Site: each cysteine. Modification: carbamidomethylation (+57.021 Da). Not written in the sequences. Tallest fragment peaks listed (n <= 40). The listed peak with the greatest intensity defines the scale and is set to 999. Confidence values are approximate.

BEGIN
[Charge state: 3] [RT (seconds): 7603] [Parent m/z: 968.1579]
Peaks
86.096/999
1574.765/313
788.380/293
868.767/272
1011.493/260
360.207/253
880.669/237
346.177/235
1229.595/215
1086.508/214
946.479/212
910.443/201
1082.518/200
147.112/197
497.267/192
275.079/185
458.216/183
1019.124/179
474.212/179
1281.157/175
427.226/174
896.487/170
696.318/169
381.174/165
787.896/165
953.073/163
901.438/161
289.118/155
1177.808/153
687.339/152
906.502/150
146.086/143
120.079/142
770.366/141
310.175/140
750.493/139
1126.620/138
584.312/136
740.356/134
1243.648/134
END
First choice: ATDVALGWSVALGSPFTFATTLEQEYK (probable, 90%)
PTMs: none
Formula: C134H200N30O42
Calculated mass: 2901.4436 Da
Error: +2.8 ppm
Share of listed intensity explained: 41%
Cleavages seen: 10 of 26
Measured neutral mass: 2901.452 Da
Ions assigned:
  86.096 L/I immonium
  120.079 F immonium
  147.112 y1
  310.175 y2
  458.216 b5
  696.318 y5
  787.896 y13++
  901.438 b9
  910.443 y7
  1011.493 y8
  1082.518 y9
  1229.595 y10
  1574.765 y13

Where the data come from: The analysed material came from Morus alba. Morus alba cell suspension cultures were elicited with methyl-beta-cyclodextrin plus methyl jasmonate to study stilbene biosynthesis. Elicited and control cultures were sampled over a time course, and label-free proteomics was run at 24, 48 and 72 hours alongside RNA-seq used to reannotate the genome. The sample: material: suspension culture cells; extract: total protein, phenol extraction, tryptic digest. Digestion: trypsin. Spectra were recorded on 6550 iFunnel Q-TOF LC/MS using CID fragmentation.